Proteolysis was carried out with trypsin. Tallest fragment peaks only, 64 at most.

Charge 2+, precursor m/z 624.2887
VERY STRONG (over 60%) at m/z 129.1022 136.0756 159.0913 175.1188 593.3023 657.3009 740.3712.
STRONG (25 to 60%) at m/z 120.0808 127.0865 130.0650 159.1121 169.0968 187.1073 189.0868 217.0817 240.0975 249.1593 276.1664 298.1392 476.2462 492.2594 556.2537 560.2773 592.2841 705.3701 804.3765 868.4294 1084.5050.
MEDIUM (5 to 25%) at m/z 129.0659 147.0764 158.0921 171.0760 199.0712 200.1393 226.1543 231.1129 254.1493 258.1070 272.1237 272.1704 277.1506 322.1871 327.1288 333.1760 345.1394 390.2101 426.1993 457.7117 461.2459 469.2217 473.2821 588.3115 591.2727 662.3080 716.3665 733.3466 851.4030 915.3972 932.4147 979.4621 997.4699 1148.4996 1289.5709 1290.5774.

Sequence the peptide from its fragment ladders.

From precursor m/z 624.2887 and charge 2+, the neutral mass comes to 1246.563 Da.

The y-ion series, read from the C-terminus, with a start of 19.018 (water plus a proton):
y1 175.1188: +156.1010 = R
y2 322.1871: +147.0683 = F
y3 469.2217: +147.0346 = M(+15.99)
y4 556.2537: +87.0320 = S
y5 657.3009: +101.0472 = T
y6 804.3765: +147.0756 = F
y 1148.4996: +344.1231 = a stretch that the mass alone does not identify
From the final y ion to the full peptide (MH+): 99.07 = V

b ladder from the N-terminus, baseline proton = 1.007:
b2 187.1073: +186.1000 = a gap consistent with S + V
b 591.2727: +404.1654 = a stretch that the mass alone does not identify

The complement of y 1148.4996 lies 87.03 from b 187.1073: S
The complement of y 804.3765 lies 257.09 from b 187.1073: a gap consistent with E + Q

What the steps support is VS[257.09]FTSM[Oxidation]FR; they leave the rest open.

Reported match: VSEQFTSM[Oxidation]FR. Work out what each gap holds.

257.09: EQ, 257.101 by calculation
The whole peptide comes to 1246.565 Da, against 1246.563 measured.

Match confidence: 99%
What each peak is:
* 120.0808 = imm F
* 158.0921 = y(1)-NH3+
* 159.1121 = a(2)+
* 169.0968 = b(2)-H2O+
* 175.1188 = y(1)+
* 187.1073 = b(2)+
* 298.1392 = b(3)-H2O+
* 322.1871 = y(2)+
* 327.1288 = int(SEQ-H2O)
* 345.1394 = int(SEQ)
* 426.1993 = b(4)-H2O+
* 457.7117 = y(7)-H2O++
* 469.2217 = y(3)+
* 556.2537 = y(4)+
* 591.2727 = b(5)+
* 593.3023 = y(5)-CH4SO+
* 657.3009 = y(5)+
* 740.3712 = y(6)-CH4SO+
* 804.3765 = y(6)+
* 868.4294 = y(7)-CH4SO+
* 915.3972 = y(7)-NH3+
* 997.4699 = y(8)-CH4SO+
* 1084.5050 = y(9)-CH4SO+
* 1148.4996 = y(9)+